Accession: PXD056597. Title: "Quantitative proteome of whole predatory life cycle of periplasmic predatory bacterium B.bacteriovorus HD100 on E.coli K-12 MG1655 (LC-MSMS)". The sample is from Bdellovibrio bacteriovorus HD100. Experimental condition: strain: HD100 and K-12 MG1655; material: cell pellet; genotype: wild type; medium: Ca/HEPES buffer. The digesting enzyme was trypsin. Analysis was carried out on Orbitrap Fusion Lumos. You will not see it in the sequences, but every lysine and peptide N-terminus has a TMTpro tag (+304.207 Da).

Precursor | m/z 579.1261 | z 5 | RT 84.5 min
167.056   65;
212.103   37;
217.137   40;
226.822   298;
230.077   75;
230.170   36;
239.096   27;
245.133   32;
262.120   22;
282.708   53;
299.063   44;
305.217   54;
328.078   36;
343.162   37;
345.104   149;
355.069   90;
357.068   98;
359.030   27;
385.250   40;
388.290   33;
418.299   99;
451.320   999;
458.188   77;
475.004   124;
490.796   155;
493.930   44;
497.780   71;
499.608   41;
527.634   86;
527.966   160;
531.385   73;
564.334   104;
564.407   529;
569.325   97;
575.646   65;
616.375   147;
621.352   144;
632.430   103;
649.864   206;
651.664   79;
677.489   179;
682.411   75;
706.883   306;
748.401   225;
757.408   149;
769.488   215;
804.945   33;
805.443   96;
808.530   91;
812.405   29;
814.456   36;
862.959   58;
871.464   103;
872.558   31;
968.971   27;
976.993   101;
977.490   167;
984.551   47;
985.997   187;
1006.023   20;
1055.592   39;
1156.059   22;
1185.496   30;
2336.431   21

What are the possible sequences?
1. IITHPNFNGNTLDNDIMLIK - 99%

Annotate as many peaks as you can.
| m/z | ion |
|---|---|
| 451.320 | y1 |
| 564.407 | y2 |
| 706.883 | b10^2 |
| 748.401 | b11-18^2 |
| 769.488 | b4 |
| 649.864 | b9^2 |
| 985.997 | b15^2 |
| 677.489 | y3 |
| 977.490 | b15-17^2 |
| 490.796 | b6^2 |
| 345.104 | DND internal |
| 757.408 | b11^2 |
| 621.352 | b8^2 |
| 564.334 | b7^2 |
| 632.430 | b3 |
| 871.464 | b13^2 |
| 976.993 | b15-18^2 |
| 418.299 | b1 |
| 805.443 | b12-17^2 |
| 808.530 | y4 |
| 458.188 | LDND internal |
| 230.077 | DN internal |
| 531.385 | b2 |
| 862.959 | b13-17^2 |
| 305.217 | cleaved tag |
| 282.708 | y2^2 |
| 385.250 | b4^2 |
| 217.137 | IM-28 internal |
| 343.162 | LDN internal |
| 212.103 | PN internal |
| 804.945 | b12-18^2 |
| 245.133 | IM internal |
| 262.120 | NF internal |